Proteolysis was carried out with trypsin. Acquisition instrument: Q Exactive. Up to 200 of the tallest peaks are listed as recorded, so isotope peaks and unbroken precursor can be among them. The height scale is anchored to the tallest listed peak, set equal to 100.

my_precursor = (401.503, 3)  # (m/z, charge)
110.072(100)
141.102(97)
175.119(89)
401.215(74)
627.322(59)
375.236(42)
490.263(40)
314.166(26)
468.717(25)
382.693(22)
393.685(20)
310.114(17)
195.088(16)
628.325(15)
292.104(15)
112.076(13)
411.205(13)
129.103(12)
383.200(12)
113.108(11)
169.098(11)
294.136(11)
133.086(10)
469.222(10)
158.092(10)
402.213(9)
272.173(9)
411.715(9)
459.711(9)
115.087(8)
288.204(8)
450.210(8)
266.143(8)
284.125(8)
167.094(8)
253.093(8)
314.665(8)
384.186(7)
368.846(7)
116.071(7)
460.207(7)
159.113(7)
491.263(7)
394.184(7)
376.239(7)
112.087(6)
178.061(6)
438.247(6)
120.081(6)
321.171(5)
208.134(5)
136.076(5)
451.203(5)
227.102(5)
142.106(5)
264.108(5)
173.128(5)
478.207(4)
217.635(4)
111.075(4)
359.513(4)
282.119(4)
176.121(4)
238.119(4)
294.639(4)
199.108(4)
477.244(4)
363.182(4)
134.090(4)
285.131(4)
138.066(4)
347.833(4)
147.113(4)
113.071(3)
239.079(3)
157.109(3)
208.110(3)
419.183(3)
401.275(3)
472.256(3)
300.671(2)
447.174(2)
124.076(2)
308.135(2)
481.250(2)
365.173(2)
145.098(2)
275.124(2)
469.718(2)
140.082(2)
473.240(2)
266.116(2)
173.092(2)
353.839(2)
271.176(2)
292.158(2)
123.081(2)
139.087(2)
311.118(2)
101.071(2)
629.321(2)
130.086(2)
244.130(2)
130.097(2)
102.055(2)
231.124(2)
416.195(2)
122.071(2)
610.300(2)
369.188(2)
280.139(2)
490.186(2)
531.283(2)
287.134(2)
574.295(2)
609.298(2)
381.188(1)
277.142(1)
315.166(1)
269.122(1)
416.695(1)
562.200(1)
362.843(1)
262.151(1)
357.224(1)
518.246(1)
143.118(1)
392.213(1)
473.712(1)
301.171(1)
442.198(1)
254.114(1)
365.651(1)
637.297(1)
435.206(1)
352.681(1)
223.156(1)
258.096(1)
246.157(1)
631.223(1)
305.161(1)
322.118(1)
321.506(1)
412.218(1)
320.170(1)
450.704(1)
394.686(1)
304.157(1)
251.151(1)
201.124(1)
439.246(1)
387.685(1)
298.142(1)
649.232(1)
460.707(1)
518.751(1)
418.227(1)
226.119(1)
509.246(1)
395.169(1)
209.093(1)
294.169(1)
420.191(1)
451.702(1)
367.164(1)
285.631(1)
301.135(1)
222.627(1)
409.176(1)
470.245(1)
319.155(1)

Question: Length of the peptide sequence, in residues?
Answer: 10 amino acid residues.

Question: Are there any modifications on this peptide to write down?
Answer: Yes. The peptide carries the following: phosphorylation on S1.

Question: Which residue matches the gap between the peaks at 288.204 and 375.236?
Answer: The gap equals 87.032 and corresponds to serine (S), which has a residue mass of 87.032.

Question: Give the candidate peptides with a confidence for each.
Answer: S(+79.97)VDGHHDSIR [almost certain]

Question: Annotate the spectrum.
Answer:
ion	m/z
imm H	110.072
y1	175.119
y5	627.322
y3	375.236
y4	490.263
y5++	314.166
y8++	468.717
y6++	382.693
int. DGH	310.114
int. GH	195.088
y5 iso1	628.325
y7++	411.205
b2-H3PO4	169.098
y8++ iso1	469.222
y1-NH3	158.092
y8-H2O++	459.711
y2	288.204
b3-H3PO4	284.125
int. GH-CO	167.094
int. HD	253.093
y5++ iso1	314.665
prec-H3PO4+++	368.846
y8-NH3++	460.207
y4 iso1	491.263
y3 iso1	376.239
imm R-NH3	112.087
int. SI-CO	173.128
b5-H3PO4	478.207
imm H iso1	111.075
y1 iso1	176.121
a2	239.079
y1-H2O	157.109
y4-H2O	472.256
int. DGHH	447.174
b6-H3PO4++	308.135
int. HH	275.124
y4-NH3	473.240
y2-NH3	271.176
int. DGH iso1	311.118
y5-NH3	610.300
y5++ iso2	315.166
y3-H2O	357.224
b7-H3PO4++	365.651
y5-H2O++	305.161
int. SI	201.124
y8-NH3++ iso1	460.707
y9-H2O++	509.246

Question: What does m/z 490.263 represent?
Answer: The annotation at m/z 490.263 is y4, which stands for the last 4 residues (DSIR), charge 1+.

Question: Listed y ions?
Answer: y1, y2, y3, y4, y5, y6, y7 and y8.